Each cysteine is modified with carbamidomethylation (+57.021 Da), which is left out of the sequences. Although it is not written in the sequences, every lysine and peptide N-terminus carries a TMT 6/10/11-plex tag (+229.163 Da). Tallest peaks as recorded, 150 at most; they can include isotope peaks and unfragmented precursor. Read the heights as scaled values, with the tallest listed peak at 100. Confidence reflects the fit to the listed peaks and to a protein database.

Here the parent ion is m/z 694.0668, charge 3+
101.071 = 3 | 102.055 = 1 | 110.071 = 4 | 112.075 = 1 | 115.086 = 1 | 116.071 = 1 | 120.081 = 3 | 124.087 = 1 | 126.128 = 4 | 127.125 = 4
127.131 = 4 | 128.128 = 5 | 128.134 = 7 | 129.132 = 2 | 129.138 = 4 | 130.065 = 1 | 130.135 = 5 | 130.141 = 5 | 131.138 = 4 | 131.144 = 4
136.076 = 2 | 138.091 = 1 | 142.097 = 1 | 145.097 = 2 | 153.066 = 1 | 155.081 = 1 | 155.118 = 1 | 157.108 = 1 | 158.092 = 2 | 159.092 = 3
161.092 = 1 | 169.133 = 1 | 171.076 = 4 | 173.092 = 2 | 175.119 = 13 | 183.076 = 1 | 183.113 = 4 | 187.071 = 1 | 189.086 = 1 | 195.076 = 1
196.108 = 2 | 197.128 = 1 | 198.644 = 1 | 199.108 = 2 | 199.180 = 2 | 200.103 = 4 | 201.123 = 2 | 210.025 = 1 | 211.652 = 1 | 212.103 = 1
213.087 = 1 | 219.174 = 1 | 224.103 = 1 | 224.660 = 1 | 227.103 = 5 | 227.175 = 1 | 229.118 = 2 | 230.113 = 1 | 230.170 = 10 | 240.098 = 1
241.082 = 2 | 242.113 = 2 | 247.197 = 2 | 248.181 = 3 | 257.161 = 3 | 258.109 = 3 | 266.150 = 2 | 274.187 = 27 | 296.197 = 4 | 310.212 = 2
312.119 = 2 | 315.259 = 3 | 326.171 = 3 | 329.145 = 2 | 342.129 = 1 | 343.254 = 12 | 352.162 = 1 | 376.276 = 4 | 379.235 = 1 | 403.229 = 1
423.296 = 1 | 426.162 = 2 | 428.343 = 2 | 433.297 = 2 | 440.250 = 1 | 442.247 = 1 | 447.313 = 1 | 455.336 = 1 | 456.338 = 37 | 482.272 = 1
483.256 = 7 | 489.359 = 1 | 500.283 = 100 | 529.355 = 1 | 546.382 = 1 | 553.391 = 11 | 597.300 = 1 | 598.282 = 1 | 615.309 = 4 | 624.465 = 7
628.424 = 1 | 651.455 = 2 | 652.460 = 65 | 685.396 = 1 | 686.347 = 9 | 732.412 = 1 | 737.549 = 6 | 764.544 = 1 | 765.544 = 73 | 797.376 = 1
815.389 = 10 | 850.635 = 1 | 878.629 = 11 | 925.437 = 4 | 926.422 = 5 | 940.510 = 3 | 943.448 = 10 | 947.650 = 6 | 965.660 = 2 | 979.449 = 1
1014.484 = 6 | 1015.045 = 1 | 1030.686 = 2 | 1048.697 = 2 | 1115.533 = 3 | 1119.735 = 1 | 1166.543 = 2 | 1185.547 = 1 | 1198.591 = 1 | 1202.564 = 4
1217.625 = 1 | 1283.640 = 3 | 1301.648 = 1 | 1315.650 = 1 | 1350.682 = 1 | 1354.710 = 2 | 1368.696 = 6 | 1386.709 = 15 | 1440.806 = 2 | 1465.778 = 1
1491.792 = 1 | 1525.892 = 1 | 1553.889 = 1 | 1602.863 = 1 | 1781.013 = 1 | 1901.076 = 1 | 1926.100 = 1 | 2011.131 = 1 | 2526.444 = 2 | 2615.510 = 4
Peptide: LLPVLLSTAQEADPEVR
Certainty: 99%
Monoisotopic mass: 2079.1779 Da
Precursor error: +0.3 ppm
Share of listed intensity explained: 82%
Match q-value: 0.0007
From protein: Importin-4 (IPO4, Q8TEX9)
Location: 900-916
Species: Homo sapiens
Order not shown by the fragments: none
Ions assigned: {"101.071": "immonium Q", "102.055": "immonium E", "126.128": "reporter", "127.125": "reporter", "127.131": "reporter", "128.128": "reporter", "128.134": "reporter", "129.132": "reporter", "129.138": "reporter", "130.135": "reporter", "130.141": "reporter", "131.138": "reporter", "131.144": "reporter", "145.097": "int TA-CO", "155.081": "int TA-H2O", "157.108": "y1-H2O+", "158.092": "y1-NH3+", "161.092": "int ST-CO", "169.133": "int PV-CO", "171.076": "int ST-H2O", "173.092": "int TA", "175.119": "y1+", "183.113": "int LS-H2O", "187.071": "int AD", "189.086": "int ST", "197.128": "int PV", "199.108": "int PE-CO", "199.180": "int LL-CO", "200.103": "int AQ", "201.123": "int LS", "213.087": "int DP", "227.103": "int PE", "227.175": "int LL", "229.118": "int EV", "230.113": "int QE-CO", "230.170": "tag ion", "240.098": "int QE-H2O", "257.161": "y2-NH3+", "258.109": "int QE", "274.187": "y2+", "310.212": "int LPV", "315.259": "a1+", "326.171": "int PEV", "329.145": "int AQE", "342.129": "int DPE", "343.254": "b1+", "403.229": "y3+", "423.296": "int LPVL", "428.343": "a2+", "456.338": "b2+", "482.272": "y4-H2O+", "483.256": "y4-NH3+", "500.283": "y4+", "553.391": "b3+", "597.300": "y5-H2O+", "598.282": "y5-NH3+", "615.309": "y5+", "624.465": "a4+", "652.460": "b4+", "686.347": "y6+", "737.549": "a5+", "765.544": "b5+", "797.376": "y7-H2O+", "815.389": "y7+", "850.635": "a6+", "878.629": "b6+", "925.437": "y8-H2O+", "926.422": "y8-NH3+", "943.448": "y8+", "947.650": "b7-H2O+", "965.660": "b7+", "1014.484": "y9+", "1048.697": "b8-H2O+", "1115.533": "y10+", "1119.735": "b9-H2O+", "1185.547": "y11-NH3+", "1202.564": "y11+", "1315.650": "y12+"}

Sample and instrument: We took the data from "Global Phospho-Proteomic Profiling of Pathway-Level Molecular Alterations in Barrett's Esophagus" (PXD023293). The sample was obtained from Homo sapiens. The sample: material: esophageal biopsy; multiplexed: Barrett's esophagus, paired adjacent normal and non-Barrett's control biopsies. The proteins were cleaved with trypsin. MS/MS acquired on Q Exactive HF-X. Charge deconvolution was applied to those fragments whose charge was readable.